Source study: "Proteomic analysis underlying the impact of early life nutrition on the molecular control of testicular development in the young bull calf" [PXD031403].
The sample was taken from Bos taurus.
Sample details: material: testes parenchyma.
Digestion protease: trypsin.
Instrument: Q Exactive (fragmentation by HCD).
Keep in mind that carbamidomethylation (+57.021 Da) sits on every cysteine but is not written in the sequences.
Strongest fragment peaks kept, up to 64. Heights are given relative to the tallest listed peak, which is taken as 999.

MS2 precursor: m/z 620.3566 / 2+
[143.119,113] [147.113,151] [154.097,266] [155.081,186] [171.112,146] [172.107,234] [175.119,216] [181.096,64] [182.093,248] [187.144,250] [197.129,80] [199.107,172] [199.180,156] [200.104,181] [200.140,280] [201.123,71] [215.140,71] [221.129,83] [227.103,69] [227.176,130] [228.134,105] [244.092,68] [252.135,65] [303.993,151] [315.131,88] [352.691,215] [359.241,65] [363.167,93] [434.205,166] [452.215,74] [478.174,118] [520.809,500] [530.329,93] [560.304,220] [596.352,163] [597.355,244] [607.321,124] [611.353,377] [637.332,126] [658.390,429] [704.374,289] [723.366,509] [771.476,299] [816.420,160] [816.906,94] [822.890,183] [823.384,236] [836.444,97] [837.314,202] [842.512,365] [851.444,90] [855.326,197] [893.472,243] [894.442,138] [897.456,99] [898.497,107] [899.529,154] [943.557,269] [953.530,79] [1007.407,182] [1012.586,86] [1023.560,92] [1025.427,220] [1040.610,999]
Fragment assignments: y1+ +R (175.119), y4+ +ELI (530.329), y5+ +Q (658.390), y6+ +I (771.476), y7+ +A (842.512), y8+ +T (943.557), y9+ +P (1040.610), y9++ (520.809), b2+ +QA (200.104), b2-H2O+ (182.093), b5-NH3+ (452.215), a2+ (172.107), p-H2O++ (611.353)
Hits:
* QAPTAIQELIR	0.99
Mods: none
Backbone bonds with an ion: 7 of 10
Species: Bos taurus
Apparently also in the isolation window: EDNHPFDLGLYNEAVK [z=3] - y1+ (147.113), y5+ (560.304), y6+ (723.366), b7+ (855.326), y8+ (893.472), b9+ (1025.427)